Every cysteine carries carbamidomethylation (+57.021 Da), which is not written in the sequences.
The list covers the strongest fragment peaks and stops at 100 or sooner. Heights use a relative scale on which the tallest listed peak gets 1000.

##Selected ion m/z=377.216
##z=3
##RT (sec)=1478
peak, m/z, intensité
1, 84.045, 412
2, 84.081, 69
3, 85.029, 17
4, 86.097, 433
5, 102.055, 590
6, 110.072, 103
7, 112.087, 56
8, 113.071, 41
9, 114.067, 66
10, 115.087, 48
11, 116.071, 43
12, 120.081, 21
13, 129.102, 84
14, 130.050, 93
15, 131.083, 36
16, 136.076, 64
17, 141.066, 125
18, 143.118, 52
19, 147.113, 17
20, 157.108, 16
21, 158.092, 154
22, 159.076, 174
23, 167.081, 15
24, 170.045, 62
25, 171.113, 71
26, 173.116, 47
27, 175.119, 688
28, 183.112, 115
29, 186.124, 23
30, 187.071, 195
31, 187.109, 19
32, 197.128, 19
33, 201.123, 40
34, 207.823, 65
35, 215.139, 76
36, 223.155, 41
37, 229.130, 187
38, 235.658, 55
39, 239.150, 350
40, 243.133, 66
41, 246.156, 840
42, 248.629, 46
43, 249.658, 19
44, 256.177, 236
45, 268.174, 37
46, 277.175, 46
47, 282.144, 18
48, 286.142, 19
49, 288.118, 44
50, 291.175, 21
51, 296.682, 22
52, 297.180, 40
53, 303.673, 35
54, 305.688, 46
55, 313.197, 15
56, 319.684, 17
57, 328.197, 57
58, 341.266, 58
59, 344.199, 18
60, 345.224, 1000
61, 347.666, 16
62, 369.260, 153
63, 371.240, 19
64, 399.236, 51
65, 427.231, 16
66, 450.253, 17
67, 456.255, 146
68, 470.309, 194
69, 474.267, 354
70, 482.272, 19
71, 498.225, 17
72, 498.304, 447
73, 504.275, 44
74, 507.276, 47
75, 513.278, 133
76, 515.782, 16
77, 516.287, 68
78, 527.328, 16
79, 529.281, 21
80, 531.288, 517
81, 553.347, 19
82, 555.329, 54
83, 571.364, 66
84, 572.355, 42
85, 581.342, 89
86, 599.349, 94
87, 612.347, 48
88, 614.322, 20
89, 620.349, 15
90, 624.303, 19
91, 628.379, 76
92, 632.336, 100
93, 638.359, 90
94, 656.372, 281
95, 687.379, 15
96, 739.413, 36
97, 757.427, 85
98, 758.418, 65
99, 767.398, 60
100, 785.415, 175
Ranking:
- VRLETGEVAR [99%]
Theoretical neutral mass: 1128.6251 Da | Share of listed intensity explained: 81% | Source protein: Polyribonucleotide nucleotidyltransferase (pnp, A0A103Z2Z1) | Measured neutral mass: 1128.626 Da
Matched peaks: 345.224: y3, 246.156: y2, 175.119: y1, 102.055: imm E, 531.288: y5, 498.304: b4, 86.097: imm L/I, 84.045: imm E-18, 474.267: y4, 239.150: b2-17, 656.372: b6, 256.177: b2, 187.071: int(GE), 470.309: a4, 229.130: y2-17, 785.415: b7, 159.076: int(TG), 158.092: y1-17, 369.260: b3, 456.255: y4-18, 513.278: y5-18, 141.066: int(TG-18), 632.336: y6, 599.349: b5, 638.359: b6-18, 581.342: b5-18, 215.139: int(LE-28), 628.379: a6, 171.113: int(VA), 243.133: int(LE), 767.398: b7-18, 341.266: a3, 328.197: y3-17, 112.087: imm R-17, 143.118: int(VA-28), 399.236: int(RLE), 173.116: y3(2+), 507.276: y9-17(2+), 288.118: int(ETG), 131.083: int(TG-28), 120.081: b2-17(2+), 291.175: b5-18(2+), 614.322: y6-18, 249.658: b4(2+), 286.142: int(GEV), 319.684: b6-18(2+), 515.782: y9(2+), 157.108: y1-18

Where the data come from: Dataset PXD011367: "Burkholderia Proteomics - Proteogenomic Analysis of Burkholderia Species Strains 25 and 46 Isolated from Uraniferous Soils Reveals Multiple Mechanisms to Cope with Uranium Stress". This one is from Burkholderia sp. H5.7(2011). Recorded for this sample: strain: SRS-46; genome: SAMN08567954; material: cells; treatment: uranyl nitrate; dose: 1000 µM uranium; time: 1 day; medium: 4 M medium with 0.04% yeast extract. For digestion, trypsin was used. These spectra were measured on Q Exactive.